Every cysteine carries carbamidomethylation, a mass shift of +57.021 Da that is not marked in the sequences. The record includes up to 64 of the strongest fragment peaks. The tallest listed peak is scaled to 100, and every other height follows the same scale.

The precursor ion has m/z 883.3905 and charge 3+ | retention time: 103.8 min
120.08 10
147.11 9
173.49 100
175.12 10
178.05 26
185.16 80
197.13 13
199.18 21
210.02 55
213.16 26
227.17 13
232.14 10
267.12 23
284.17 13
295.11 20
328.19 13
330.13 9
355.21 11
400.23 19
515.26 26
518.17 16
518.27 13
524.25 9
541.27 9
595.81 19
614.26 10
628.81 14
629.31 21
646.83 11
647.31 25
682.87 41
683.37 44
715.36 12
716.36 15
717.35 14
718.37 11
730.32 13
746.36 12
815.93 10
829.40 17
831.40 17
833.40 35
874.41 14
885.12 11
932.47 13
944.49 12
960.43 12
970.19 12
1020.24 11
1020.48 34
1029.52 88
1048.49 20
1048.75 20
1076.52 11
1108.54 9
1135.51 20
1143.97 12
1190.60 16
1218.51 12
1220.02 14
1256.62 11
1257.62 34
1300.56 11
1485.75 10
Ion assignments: 1029.52 y(8) | 185.16 a(2) | 833.40 y(6) | 1257.62 y(10) | 213.16 b(2) | 515.26 y(8)²⁺ | 647.31 y(5) | 629.31 y(10)²⁺ | 328.19 b(3) | 932.47 y(7) | 518.27 y(4) | 730.32 b(7) | 284.17 y(2) | 1218.51 y(22)²⁺ | 355.21 y(3) | 147.11 y(1)
Proposed peptide: VIDCGNAGSCEGGNDLPVWEYAHK
ID confidence: almost certain
Runners-up: none
Modified residues: only the fixed ones; Explained intensity: 33%; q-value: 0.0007; Source protein: Cathepsin Z (Ctsz, Q9WUU7); Residues: 125-148; Measured neutral mass: 2647.150 Da

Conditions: organism=Mus musculus. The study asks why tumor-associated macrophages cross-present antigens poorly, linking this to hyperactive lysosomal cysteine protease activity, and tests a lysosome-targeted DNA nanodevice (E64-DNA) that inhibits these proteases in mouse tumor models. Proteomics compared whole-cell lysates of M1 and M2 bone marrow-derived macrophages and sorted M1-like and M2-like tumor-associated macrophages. The protein sample was treated with trypsin for digestion. Which instrument and fragmentation? Orbitrap Fusion Lumos and HCD.